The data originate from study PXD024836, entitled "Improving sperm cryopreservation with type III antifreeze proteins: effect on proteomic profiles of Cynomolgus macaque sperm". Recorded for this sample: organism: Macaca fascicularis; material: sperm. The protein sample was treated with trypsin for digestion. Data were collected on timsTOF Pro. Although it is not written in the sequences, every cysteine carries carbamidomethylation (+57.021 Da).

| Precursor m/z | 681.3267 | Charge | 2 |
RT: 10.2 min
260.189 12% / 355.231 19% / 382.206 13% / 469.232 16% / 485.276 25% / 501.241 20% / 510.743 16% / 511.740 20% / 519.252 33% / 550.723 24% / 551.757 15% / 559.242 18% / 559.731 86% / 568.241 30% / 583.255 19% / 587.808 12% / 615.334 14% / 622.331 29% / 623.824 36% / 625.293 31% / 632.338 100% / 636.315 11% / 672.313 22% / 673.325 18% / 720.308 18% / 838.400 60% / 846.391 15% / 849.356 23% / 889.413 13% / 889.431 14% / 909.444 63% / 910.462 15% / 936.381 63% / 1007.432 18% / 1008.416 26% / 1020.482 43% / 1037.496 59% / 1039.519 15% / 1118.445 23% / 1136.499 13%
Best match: LIQASEHS(+79.97)LQR
Probability: 95%
Mods: phosphorylation on S8 | Molecular formula: C54H93N18O21P | Calculated monoisotopic mass: 1360.6500 Da | Precursor error: -8.2 ppm | Intensity explained: 63% | Bond coverage: 6 of 10
Peak labels:
260.189 12% <unknown> / 355.231 19% <b3+> / 382.206 13% <unknown> / 469.232 16% <unknown> / 485.276 25% <y4-H3PO4+> / 501.241 20% <unknown> / 510.743 16% <unknown> / 511.740 20% <unknown> / 519.252 33% <y9-H3PO4++> / 550.723 24% <unknown> / 551.757 15% <unknown> / 559.242 18% <y9-H2O++> / 559.731 86% <y9-NH3++> / 568.241 30% <y9++> / 583.255 19% <y4+> / 587.808 12% <unknown> / 615.334 14% <unknown> / 622.331 29% <y5-H3PO4+> / 623.824 36% <unknown> / 625.293 31% <unknown> / 632.338 100% <precursor-H3PO4++> / 636.315 11% <unknown> / 672.313 22% <precursor-H2O++> / 673.325 18% <unknown> / 720.308 18% <y5+> / 838.400 60% <y7-H3PO4+> / 846.391 15% <unknown> / 849.356 23% <y6+> / 889.413 13% <unknown> / 889.431 14% <unknown> / 909.444 63% <y8-H3PO4+> / 910.462 15% <unknown> / 936.381 63% <y7+> / 1007.432 18% <y8+> / 1008.416 26% <unknown> / 1020.482 43% <unknown> / 1037.496 59% <y9-H3PO4+> / 1039.519 15% <unknown> / 1118.445 23% <y9-NH3+> / 1136.499 13% <unknown>